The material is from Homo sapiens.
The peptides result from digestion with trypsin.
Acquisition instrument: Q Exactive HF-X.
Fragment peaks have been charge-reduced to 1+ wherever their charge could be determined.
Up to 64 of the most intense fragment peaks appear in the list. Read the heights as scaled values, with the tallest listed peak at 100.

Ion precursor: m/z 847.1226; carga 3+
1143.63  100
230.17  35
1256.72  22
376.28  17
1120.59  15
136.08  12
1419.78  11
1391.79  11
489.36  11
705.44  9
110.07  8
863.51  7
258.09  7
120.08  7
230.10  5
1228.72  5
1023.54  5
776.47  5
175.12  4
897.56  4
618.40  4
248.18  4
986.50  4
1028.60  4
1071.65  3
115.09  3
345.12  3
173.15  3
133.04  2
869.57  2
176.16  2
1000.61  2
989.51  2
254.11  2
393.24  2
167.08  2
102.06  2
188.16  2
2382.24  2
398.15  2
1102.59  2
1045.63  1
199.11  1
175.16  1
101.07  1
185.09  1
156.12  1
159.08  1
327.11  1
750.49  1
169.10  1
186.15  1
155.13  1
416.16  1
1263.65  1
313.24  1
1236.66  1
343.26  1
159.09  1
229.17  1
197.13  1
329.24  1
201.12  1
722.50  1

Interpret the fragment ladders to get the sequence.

The neutral mass is 2538.346 Da for the 3+ precursor at m/z 847.1226.

Reading the y ions from the C-terminus, with water plus a proton (19.018) as the start:
y1 376.28: +357.26 = K(+229.16)
y2 489.36: +113.08 = L/I
y3 618.40: +129.04 = E
y4 705.44: +87.04 = S
y5 776.47: +71.03 = A
y6 863.51: +87.04 = S
y7 1023.54: +160.03 = C(+57.02)
y8 1120.59: +97.05 = P
From the last y ion to the intact peptide (MH+): 1418.76 = an open gap

The b series goes from the N-terminus, and its starting value is a proton (1.007):
b1 393.24: +392.23 = Y with the terminal +229.16
b2 750.49: +357.25 = K(+229.16)
b3 897.56: +147.07 = F
b4 1028.60: +131.04 = M
b5 1143.63: +115.03 = D
b6 1256.72: +113.09 = L/I
b7 1419.78: +163.06 = Y

Matched peptide: [TMT6plex]-YK[TMT6plex]FMDLYPC[Carbamidomethyl]SASELK[TMT6plex]. Calculated mass: 2538.347 Da. The masses do not tell L from I, so that choice is not read from the ladders.

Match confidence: very strong, 99%
Ions assigned: 376.28 y1; 489.36 y2; 618.40 y3; 705.44 y4; 776.47 y5; 863.51 y6; 1023.54 y7; 1120.59 y8; 393.24 b1; 750.49 b2; 897.56 b3; 1028.60 b4; 1143.63 b5; 1256.72 b6; 1419.78 b7; 1102.59 y8-H2O; 722.50 a2; 869.57 a3; 1000.61 a4; 1228.72 a6; 1391.79 a7; 159.08 SA internal; 230.10 PC[Carbamidomethyl]-CO internal; 258.09 PC[Carbamidomethyl] internal; 327.11 PC[Carbamidomethyl]S-H2O internal; 345.12 PC[Carbamidomethyl]S internal; 416.16 PC[Carbamidomethyl]SA internal; 102.06 imm(E); 120.08 imm(F); 133.04 imm(C(cam)); 136.08 imm(Y); 230.17 intact tag